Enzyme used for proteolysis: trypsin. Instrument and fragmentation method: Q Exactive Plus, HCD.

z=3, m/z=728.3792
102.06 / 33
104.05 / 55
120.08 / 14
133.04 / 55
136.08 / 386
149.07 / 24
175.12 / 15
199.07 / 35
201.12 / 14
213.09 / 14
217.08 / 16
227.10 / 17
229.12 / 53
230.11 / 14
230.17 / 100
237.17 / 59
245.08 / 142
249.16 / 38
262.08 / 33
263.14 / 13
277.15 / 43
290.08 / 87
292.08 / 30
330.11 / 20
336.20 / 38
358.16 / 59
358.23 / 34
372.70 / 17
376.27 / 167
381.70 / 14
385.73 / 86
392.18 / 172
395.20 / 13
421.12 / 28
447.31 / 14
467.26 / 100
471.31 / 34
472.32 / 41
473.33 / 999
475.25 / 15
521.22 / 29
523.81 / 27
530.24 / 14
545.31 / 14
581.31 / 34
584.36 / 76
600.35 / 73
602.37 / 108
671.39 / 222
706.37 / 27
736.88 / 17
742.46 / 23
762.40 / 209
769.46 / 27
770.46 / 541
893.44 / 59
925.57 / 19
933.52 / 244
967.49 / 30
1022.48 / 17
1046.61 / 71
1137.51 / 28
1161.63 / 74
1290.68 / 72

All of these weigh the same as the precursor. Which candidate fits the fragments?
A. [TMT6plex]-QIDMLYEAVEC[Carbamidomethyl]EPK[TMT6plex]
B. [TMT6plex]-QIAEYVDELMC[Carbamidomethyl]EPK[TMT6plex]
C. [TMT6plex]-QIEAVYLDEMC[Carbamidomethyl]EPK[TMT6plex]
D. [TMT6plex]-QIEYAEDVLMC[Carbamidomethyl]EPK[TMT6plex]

The answer is C. Compare the matched b and y ions: 8 for A, 12 for B, 18 for C and 11 for D.

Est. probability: 0.99
Annotation:
ion	m/z
immonium E	102.06
immonium M	104.05
immonium C(cam)	133.04
immonium Y	136.08
internal LD-CO	201.12
internal DE-CO	217.08
internal EP	227.10
internal LD	229.12
cleaved tag	230.17
y2^2+	237.17
internal DE	245.08
internal YL-CO	249.16
internal C[Carbamidomethyl]E-CO	262.08
internal VY	263.14
internal YL	277.15
internal C[Carbamidomethyl]E	290.08
internal MC[Carbamidomethyl]	292.08
internal LDE	358.16
b1	358.23
y4-H2O^2+	372.70
y1	376.27
y4^2+	381.70
internal YLD	392.18
internal EMC[Carbamidomethyl]	421.12
b2	471.31
y2	473.33
internal YLDE	521.22
y3-H2O	584.36
b3	600.35
y3	602.37
b4	671.39
a5	742.46
y4	762.40
b5	770.46
y5	893.44
b6	933.52
y6	1022.48
b7	1046.61
y7	1137.51
b8	1161.63
b9	1290.68